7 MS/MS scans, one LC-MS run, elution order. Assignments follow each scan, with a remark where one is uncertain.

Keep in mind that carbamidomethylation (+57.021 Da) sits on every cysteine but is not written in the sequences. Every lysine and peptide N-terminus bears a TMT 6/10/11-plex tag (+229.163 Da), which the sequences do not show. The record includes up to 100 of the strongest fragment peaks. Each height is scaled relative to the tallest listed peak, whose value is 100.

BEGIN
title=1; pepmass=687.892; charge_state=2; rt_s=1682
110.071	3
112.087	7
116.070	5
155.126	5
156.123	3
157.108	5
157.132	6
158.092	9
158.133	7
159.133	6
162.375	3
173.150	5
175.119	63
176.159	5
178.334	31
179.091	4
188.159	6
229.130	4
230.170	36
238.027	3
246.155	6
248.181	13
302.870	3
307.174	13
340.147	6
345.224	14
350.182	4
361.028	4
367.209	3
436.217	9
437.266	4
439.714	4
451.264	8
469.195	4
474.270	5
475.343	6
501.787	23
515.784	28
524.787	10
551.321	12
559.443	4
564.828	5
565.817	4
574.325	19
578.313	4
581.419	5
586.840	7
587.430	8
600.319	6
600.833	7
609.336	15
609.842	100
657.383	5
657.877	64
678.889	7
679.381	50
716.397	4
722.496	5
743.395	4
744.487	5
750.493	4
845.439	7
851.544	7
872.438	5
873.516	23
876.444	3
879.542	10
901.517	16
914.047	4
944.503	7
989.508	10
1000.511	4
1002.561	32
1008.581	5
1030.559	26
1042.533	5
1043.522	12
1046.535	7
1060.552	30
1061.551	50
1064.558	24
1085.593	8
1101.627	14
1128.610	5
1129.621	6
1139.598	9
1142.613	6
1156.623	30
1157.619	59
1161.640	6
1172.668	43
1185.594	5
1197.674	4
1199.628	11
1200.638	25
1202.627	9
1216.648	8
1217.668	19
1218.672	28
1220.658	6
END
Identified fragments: 175.119 (y1 +R) | 246.155 (y2 +A) | 345.224 (y3 +V) | 474.270 (y4 +E) | 587.430 (b1 +K) | 750.493 (b2 +Y) | 901.517 (b3 +E(na)) | 1030.559 (b4 +E) | 515.784 (b4²⁺) | 1129.621 (b5 +V) | 600.833 (b6²⁺ +A) | 157.108 (y1-H2O) | 158.092 (y1-NH3) | 229.130 (y2-NH3) | 722.496 (a2) | 873.516 (a3) | 1002.561 (a4) | 1101.627 (a5) | 678.889 (parent-H2O²⁺) | 679.381 (parent-NH3²⁺) | 112.087 (imm R-NH3) | 230.170 (intact tag)
Candidates:
* KYEEVAR, carrying a sodium ion in place of a proton (+21.982 Da) at an undetermined site 90%

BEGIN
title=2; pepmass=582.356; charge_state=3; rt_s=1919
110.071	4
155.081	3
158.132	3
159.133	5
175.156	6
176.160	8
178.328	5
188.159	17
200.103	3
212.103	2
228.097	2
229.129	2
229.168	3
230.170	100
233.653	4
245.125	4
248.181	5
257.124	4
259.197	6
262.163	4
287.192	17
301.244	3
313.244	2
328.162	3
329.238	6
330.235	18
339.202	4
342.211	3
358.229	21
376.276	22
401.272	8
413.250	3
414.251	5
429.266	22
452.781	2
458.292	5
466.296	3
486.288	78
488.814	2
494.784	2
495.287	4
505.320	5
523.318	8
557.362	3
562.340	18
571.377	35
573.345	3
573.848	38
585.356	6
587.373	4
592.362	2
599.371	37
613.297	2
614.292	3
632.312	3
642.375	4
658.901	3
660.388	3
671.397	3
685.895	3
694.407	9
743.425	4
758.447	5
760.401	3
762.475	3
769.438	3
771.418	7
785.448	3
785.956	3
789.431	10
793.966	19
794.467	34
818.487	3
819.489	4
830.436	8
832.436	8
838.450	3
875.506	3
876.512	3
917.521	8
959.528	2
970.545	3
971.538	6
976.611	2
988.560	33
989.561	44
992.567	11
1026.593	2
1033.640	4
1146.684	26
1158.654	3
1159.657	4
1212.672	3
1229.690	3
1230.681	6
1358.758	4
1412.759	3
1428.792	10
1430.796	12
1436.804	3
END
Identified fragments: 376.276 (y1 +K) | 505.320 (y2 +E) | 562.340 (y3 +G) | 976.611 (y5 +GK) | 488.814 (y5²⁺) | 1033.640 (y6 +G) | 1146.684 (y7 +P(ox)) | 573.848 (y7²⁺) | 658.901 (y9²⁺ +GI) | 287.192 (b1 +G) | 358.229 (b2 +A) | 429.266 (b3 +A) | 486.288 (b4 +G) | 599.371 (b5 +I) | 769.438 (b7 +P(ox)G) | 592.362 (b9²⁺ +GK) | 259.197 (a1) | 330.235 (a2) | 401.272 (a3) | 458.292 (a4) | 571.377 (a5) | 200.103 (internal AAG) | 228.097 (internal P(ox)GG) | 585.356 (internal P(ox)GGK) | 642.375 (internal P(ox)GGKG) | 771.418 (internal P(ox)GGKGE) | 230.170 (intact tag)
Candidates:
* GAAGIP(ox)GGKGEK 90%
Calculated mass: 1744.0452 Da
Share of listed intensity explained: 53%
Protein's organism: Homo sapiens
Residues the ladder does not order: G8-K9

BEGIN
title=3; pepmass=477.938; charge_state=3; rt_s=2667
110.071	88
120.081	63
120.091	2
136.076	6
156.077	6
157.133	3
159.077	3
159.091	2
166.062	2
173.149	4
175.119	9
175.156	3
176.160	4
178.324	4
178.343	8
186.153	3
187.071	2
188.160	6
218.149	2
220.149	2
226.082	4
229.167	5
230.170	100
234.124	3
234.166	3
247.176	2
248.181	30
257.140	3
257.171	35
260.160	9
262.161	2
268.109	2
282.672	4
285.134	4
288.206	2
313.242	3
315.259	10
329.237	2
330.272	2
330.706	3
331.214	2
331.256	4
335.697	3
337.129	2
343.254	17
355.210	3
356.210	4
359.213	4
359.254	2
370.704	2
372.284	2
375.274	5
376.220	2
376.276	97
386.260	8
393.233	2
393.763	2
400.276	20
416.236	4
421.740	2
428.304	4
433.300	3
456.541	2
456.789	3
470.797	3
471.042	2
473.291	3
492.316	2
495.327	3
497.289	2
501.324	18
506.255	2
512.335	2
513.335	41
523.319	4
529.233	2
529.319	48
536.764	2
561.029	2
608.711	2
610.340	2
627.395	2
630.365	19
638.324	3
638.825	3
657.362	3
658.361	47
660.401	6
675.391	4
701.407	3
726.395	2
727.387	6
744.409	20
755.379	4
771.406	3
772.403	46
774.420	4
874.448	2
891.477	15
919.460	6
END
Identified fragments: 376.276 (y1 +K) | 513.335 (y2 +H) | 257.171 (y2²⁺) | 660.401 (y3 +F) | 330.706 (y3²⁺) | 343.254 (b1 +L) | 400.276 (b2 +G) | 529.319 (b3 +E) | 658.361 (b4 +Q(deam)) | 772.403 (b5 +N) | 495.327 (y2-H2O) | 536.764 (y7-NH3²⁺) | 755.379 (b5-NH3) | 315.259 (a1) | 372.284 (a2) | 501.324 (a3) | 630.365 (a4) | 744.409 (a5) | 159.077 (internal GE-CO) | 187.071 (internal GE) | 257.140 (internal FH-CO) | 285.134 (internal FH) | 110.071 (imm H) | 120.081 (imm F) | 230.170 (intact tag)
Candidates:
* LGEQ(deam)NFHK 80%
* LGEQN(deam)FHK 15%
Protein's organism: Homo sapiens

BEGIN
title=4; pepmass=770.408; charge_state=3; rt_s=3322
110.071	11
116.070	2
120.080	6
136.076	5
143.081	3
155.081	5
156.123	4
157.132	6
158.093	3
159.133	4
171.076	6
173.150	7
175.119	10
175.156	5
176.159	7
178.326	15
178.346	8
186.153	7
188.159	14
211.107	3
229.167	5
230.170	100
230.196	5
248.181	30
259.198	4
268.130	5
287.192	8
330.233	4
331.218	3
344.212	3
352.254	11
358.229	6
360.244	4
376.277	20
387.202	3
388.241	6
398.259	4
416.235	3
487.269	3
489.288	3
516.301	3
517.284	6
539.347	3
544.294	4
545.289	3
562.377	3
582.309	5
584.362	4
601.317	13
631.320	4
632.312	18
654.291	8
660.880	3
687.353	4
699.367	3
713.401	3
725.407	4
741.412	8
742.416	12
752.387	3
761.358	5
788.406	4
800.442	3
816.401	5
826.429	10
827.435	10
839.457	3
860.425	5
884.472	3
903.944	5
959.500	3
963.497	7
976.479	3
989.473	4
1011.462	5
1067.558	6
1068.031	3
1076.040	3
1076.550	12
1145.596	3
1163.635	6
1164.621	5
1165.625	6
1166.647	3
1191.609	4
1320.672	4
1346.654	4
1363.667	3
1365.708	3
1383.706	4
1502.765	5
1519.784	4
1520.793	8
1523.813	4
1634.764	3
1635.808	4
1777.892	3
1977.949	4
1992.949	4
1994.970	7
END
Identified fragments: 376.277 (y1 +K) | 562.377 (y3 +SV) | 713.401 (y4 +E(na)) | 800.442 (y5 +S) | 963.497 (y6 +Y) | 660.880 (y7²⁺ +K) | 725.407 (y8²⁺ +E) | 839.457 (y10²⁺ +EV) | 287.192 (b1 +G) | 388.241 (b2 +T) | 517.284 (b3 +E) | 632.312 (b4 +D) | 761.358 (b5 +E) | 860.425 (b6 +V) | 989.473 (b7 +E) | 259.198 (a1) | 360.244 (a2) | 489.288 (a3) | 136.076 (imm Y) | 230.170 (intact tag)
Candidates:
* GTEDEVEKYSESVK, carrying a sodium ion in place of a proton (+21.982 Da) at an undetermined site 90%
Protein's organism: Homo sapiens

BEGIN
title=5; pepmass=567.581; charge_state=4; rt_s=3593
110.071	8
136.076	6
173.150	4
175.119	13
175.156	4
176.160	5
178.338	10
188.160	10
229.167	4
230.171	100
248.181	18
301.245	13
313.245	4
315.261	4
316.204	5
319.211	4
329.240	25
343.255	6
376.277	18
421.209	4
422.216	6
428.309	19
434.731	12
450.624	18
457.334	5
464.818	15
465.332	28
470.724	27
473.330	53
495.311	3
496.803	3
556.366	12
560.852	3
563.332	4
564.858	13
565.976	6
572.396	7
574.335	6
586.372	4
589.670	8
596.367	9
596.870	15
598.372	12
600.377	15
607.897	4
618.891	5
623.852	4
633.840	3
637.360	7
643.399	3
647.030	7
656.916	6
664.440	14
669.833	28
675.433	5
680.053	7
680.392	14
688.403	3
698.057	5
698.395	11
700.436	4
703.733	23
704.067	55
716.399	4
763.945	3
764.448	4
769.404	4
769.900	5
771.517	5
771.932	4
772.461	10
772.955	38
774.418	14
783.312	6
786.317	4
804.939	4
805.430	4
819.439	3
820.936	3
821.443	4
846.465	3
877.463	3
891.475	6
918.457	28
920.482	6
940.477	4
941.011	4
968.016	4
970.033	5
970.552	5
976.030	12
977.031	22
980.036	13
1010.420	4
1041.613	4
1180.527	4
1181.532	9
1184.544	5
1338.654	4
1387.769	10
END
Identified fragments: -
Candidates: no peptide assigned

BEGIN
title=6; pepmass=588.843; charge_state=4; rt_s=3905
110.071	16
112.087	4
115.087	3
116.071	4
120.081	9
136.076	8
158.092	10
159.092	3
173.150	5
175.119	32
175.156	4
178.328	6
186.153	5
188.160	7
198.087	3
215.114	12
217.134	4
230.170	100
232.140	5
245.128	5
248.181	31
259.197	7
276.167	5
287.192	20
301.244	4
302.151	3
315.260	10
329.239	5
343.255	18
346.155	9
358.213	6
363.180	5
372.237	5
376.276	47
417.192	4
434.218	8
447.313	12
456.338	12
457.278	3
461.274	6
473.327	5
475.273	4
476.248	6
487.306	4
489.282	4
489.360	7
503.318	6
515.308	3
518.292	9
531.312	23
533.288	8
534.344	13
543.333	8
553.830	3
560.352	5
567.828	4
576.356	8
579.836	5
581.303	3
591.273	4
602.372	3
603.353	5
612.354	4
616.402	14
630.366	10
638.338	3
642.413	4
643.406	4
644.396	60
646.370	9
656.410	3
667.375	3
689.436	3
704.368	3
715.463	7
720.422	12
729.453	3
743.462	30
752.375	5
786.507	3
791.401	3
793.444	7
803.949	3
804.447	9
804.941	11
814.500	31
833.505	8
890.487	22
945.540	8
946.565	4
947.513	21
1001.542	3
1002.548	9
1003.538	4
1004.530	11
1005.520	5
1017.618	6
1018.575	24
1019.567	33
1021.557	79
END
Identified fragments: 376.276 (y1 +K) | 447.313 (y2 +A) | 576.356 (y3 +E) | 947.513 (y15²⁺) | 343.255 (b1 +I) | 456.338 (b2 +L) | 461.274 (b6²⁺) | 518.292 (b7²⁺ +N) | 567.828 (b8²⁺ +V) | 667.375 (b10²⁺ +AQ) | 315.260 (a1) | 110.071 (imm H) | 230.170 (intact tag)
Candidates:
* ILEAHQNVAQMPLVEAK at M+3 99%
Calculated mass: 2348.3292 Da
Share of listed intensity explained: 25%
Protein's organism: Homo sapiens
Residues the ladder does not order: E3-Q6, A9-Q10, M11-V14

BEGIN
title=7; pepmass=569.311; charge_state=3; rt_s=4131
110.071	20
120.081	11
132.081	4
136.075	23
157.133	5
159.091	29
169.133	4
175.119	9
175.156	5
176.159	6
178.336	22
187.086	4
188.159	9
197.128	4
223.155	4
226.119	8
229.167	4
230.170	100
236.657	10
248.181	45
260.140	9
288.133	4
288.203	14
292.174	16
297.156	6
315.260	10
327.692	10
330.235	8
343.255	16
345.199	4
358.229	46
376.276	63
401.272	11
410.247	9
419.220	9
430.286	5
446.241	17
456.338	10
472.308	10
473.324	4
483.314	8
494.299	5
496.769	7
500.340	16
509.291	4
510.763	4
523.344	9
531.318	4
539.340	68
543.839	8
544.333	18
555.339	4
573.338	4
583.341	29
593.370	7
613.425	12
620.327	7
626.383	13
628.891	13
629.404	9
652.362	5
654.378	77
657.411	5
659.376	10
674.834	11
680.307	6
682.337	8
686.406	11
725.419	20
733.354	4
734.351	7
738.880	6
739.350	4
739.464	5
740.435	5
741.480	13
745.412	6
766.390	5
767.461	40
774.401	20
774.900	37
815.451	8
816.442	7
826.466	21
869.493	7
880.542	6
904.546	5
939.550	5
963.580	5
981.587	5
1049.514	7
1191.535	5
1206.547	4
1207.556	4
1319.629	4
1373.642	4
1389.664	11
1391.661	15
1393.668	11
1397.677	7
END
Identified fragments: 376.276 (y1 +K) | 523.344 (y2 +F) | 686.406 (y3 +Y) | 419.220 (y4²⁺ +E(na)) | 1049.514 (y6 +PD) | 682.337 (y9²⁺ +SNI) | 343.255 (b1 +I) | 430.286 (b2 +S) | 544.333 (b3 +N) | 657.411 (b4 +I) | 869.493 (b6 +PD) | 315.260 (a1) | 120.081 (imm F) | 136.075 (imm Y) | 230.170 (intact tag)
Candidates:
* ISNIPDEYFK and a sodium ion in place of a proton (+21.982 Da), position not fixed by the fragments 90%
Protein's organism: Homo sapiens

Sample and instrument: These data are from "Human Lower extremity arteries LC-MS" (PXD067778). Sample origin: Homo sapiens. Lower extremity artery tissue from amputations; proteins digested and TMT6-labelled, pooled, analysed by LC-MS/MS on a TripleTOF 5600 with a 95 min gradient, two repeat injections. Sample conditions: material: lower extremity artery. Proteolytic enzyme: trypsin. Instrument: TripleTOF 5600 (fragmentation by HCD).